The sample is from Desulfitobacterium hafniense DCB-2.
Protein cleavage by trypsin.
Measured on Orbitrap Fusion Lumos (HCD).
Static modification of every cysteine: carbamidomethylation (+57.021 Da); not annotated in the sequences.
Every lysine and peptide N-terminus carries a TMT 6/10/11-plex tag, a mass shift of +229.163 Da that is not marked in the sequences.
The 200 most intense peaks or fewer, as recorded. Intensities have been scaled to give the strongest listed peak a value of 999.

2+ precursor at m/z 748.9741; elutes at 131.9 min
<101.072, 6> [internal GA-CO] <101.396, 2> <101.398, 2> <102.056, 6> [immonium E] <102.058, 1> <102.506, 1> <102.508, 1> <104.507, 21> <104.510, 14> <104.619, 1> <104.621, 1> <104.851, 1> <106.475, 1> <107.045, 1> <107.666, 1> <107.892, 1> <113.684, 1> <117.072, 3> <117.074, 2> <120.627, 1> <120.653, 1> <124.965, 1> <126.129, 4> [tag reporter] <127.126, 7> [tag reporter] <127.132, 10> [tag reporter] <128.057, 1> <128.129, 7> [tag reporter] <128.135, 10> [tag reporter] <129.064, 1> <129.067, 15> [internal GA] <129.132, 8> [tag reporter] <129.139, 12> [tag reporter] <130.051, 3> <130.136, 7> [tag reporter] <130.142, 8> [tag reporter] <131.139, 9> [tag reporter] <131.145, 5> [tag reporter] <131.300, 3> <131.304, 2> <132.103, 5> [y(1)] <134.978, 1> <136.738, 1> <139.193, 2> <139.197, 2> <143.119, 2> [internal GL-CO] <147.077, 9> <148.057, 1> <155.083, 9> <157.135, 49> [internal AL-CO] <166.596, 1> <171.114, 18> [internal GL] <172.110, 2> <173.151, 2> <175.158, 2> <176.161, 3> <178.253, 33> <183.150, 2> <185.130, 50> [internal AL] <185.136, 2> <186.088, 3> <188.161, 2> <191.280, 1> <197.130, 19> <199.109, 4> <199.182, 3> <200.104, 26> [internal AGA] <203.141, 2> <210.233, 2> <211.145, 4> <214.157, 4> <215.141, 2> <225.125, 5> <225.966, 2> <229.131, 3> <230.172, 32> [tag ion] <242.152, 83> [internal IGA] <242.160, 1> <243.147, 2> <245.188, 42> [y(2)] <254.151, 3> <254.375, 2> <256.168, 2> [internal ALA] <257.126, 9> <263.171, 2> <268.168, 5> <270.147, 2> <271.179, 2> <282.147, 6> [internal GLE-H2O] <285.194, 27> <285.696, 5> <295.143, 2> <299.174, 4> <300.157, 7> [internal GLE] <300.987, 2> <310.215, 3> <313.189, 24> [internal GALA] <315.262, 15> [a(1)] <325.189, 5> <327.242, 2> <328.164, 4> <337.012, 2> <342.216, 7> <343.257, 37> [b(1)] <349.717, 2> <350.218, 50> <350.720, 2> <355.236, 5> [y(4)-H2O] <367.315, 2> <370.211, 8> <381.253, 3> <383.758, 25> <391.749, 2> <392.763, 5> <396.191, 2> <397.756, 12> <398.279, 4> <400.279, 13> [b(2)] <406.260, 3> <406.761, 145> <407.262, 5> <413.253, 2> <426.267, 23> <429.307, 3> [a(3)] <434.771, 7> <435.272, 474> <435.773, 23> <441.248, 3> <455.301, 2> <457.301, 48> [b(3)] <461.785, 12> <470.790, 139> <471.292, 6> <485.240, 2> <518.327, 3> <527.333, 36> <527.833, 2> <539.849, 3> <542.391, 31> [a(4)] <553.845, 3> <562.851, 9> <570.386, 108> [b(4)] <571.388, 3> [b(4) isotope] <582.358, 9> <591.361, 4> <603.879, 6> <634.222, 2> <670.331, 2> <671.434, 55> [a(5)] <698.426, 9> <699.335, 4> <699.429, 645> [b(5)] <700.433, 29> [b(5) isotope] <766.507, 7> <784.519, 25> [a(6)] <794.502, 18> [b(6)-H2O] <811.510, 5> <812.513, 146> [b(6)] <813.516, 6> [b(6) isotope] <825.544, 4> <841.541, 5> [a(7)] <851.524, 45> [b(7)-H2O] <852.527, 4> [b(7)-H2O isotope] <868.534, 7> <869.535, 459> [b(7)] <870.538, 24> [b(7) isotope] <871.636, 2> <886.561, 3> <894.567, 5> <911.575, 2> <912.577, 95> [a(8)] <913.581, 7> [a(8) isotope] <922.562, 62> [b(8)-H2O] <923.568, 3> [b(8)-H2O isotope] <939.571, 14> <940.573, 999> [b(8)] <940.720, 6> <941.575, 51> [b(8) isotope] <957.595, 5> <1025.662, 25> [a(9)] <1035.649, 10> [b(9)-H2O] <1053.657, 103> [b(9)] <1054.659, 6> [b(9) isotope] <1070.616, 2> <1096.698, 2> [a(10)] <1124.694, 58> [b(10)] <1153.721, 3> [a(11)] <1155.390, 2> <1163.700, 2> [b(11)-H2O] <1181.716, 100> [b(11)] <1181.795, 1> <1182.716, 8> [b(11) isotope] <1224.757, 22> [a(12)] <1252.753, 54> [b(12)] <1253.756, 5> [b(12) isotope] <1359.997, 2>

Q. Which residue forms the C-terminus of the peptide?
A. Leucine or isoleucine, i.e. L/I.

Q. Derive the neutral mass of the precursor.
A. With 1.00728 as the proton mass, (m/z − 1.00728) × 2 = 1495.934 Da.

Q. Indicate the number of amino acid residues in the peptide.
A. It has 14 residues.

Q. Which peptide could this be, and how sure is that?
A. IGGLEIGALAGAIL (0.99)